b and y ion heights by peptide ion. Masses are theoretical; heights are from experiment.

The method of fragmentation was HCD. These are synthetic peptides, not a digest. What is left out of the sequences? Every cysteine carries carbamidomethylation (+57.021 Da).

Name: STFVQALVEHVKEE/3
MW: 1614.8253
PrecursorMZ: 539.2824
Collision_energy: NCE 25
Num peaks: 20
148.060 2 y1
189.087 43 b2
277.103 4 y2
321.166 2 y5^2
336.155 11 b3
385.688 1 y6^2
405.198 9 y3
435.224 12 b4
491.764 6 y8^2
504.266 5 y4
527.282 29 y9^2
591.312 65 y10^2
640.846 73 y11^2
714.380 100 y12^2
764.904 3 y13^2
770.368 6 y6
869.436 5 y7
982.520 3 y8
1053.557 5 y9
1181.616 2 y10

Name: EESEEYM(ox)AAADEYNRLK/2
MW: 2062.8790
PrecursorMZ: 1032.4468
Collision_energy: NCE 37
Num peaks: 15
147.113 4 y1
259.092 55 b2
260.197 4 y2
346.124 67 b3
416.298 12 y3
475.167 13 b4
530.341 13 y4
604.210 10 b5
693.404 34 y5
822.447 100 y6
937.474 34 y7
1008.511 70 y8
1079.548 68 y9
1150.585 77 y10
1297.620 9 y11

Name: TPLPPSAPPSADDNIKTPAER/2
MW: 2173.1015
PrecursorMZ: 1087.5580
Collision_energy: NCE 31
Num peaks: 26
175.119 3 y1
199.108 3 b2
312.192 3 b3
409.245 5 b4
472.251 6 y4
573.299 3 y5
664.366 7 b7
701.394 2 y6
707.352 3 y13^2
755.878 25 y14^2
791.397 2 y15^2
834.913 2 y16^2
883.439 6 y17^2
928.521 7 y8
931.966 100 y18^2
988.508 2 y19^2
1043.548 6 y9
1158.575 2 y10
1316.644 2 y12
1413.697 6 y13
1510.750 34 y14
1581.787 4 y15
1668.819 3 y16
1765.871 10 y17
1862.924 6 y18
1976.008 1 y19

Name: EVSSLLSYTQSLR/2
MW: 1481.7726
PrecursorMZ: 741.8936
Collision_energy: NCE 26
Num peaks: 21
175.119 4 y1
229.118 13 b2
288.203 3 y2
316.150 5 b3
375.235 8 y3
403.182 5 b4
484.264 1 y8^2
503.294 8 y4
516.266 13 b5
540.806 1 y9^2
584.322 2 y10^2
604.341 24 y5
627.838 3 y11^2
629.350 9 b6
716.383 2 b7
767.405 32 y6
854.437 100 y7
967.521 77 y8
1080.605 12 y9
1167.637 10 y10
1254.669 25 y11

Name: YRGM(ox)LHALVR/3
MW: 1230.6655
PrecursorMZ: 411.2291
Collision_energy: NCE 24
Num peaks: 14
175.119 9 y1
262.618 3 b4^2
274.187 6 y2
298.187 22 y5^2
387.271 36 y3
387.689 42 b6^2
423.208 18 b7^2
456.758 5 y8^2
458.309 100 y4
479.750 8 b8^2
524.229 9 b4
529.284 4 b9^2
595.367 12 y5
637.313 18 b5

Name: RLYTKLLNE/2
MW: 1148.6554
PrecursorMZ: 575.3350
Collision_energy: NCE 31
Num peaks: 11
148.060 8 y1
262.103 79 y2
375.187 17 y3
388.245 33 b6^2
433.256 17 b3
444.787 46 b7^2
501.808 21 b8^2
534.303 29 b4
662.398 71 b5
775.482 71 b6
888.567 100 b7

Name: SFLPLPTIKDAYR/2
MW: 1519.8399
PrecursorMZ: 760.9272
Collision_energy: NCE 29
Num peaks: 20
175.119 3 y1
235.108 58 b2
348.192 17 b3
409.219 9 y3
445.245 12 b4
482.267 72 y8^2
524.246 3 y4
538.809 6 y9^2
558.329 4 b5
587.335 100 y10^2
643.877 33 y11^2
652.341 5 y5
717.411 1 y12^2
765.425 3 y6
866.473 3 y7
963.526 57 y8
1076.610 7 y9
1112.635 2 b10
1173.663 64 y10
1286.747 2 y11

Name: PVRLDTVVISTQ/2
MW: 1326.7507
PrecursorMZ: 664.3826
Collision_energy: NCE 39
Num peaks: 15
147.076 100 y1
197.128 2 b2
248.124 46 y2
335.156 6 y3
341.698 7 b6^2
353.230 7 b3
391.232 7 b7^2
440.766 2 b8^2
466.314 1 b4
581.341 21 b5
682.388 18 b6
781.457 41 b7
880.525 44 b8
993.609 8 b9
1080.641 3 b10

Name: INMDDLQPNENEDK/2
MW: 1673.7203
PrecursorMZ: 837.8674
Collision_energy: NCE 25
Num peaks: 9
228.134 20 b2
589.229 10 b5
830.371 15 b7
845.364 100 y7
973.422 15 y8
1086.506 5 y9
1201.533 10 y10
1316.560 15 y11
1447.601 10 y12

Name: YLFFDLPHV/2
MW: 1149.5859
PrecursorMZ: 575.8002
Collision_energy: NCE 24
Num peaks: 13
255.145 2 y2
277.155 59 b2
352.198 19 y3
424.223 12 b3
437.727 16 y7^2
465.282 6 y4
494.269 2 y8^2
571.292 1 b4
580.309 18 y5
686.318 2 b5
727.377 36 y6
874.446 100 y7
987.530 6 y8

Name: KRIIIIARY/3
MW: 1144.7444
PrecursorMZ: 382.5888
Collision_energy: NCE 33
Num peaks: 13
182.081 4 y1
199.647 3 b3^2
256.189 4 b4^2
285.203 9 b2
312.731 1 b5^2
338.182 5 y2
398.287 12 b3
409.219 68 y3
509.332 4 y8^2
511.371 30 b4
522.303 100 y4
624.456 10 b5
635.388 27 y5

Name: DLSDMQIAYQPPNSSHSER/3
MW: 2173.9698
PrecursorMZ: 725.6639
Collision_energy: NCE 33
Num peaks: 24
175.119 9 y1
229.118 19 b2
316.150 5 b3
391.194 2 y3
408.683 1 y7^2
431.177 9 b4
457.210 14 y8^2
505.736 81 y9^2
528.253 4 y4
562.218 2 b5
615.284 4 y5
686.816 2 y12^2
690.276 4 b6
702.317 4 y6
743.358 2 y13^2
803.360 1 b7
816.359 4 y7
874.398 5 b8
913.412 22 y8
930.421 1 y16^2
1010.465 100 y9
1138.524 9 y10
1301.587 6 y11
1372.624 6 y12